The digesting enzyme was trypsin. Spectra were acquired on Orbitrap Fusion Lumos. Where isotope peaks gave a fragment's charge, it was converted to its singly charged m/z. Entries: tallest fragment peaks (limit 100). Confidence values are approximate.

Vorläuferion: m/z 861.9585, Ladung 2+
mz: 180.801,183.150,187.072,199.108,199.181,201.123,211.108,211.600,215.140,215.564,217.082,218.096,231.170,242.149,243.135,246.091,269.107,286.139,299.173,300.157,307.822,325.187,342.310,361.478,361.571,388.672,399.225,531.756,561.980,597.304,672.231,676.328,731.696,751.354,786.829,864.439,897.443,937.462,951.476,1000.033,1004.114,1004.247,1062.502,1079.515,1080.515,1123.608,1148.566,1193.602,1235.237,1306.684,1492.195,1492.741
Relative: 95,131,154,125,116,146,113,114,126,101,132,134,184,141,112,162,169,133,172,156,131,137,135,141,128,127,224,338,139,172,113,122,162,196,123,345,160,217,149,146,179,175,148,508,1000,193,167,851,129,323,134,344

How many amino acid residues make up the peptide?
The peptide has 16 residues.

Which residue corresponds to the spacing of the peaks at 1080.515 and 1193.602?
The match is leucine or isoleucine (L/I): gap 113.087, residue mass 113.084.

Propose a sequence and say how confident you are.
MHTVAPNLSELIGEVI
Reliability: 99%

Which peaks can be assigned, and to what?
b10 1080.515, b11 1193.602, b8 864.439, b14 1492.741, b10-H2O++ 531.756, b12 1306.684, y4-H2O 399.225, b7 751.354, y2 231.170, b11++ 597.304, b2 269.107, internal-IGE 300.157, internal-GE 187.072, b9 951.476, b10-H2O 1062.502, internal-TV 201.123, internal-PNL 325.187, internal-GEV 286.139, internal-SE 217.082, internal-EL-CO 215.140, internal-EL 243.135

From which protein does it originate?
Nucleolar protein 56 (NOP56, Q12460), residues 296 to 311.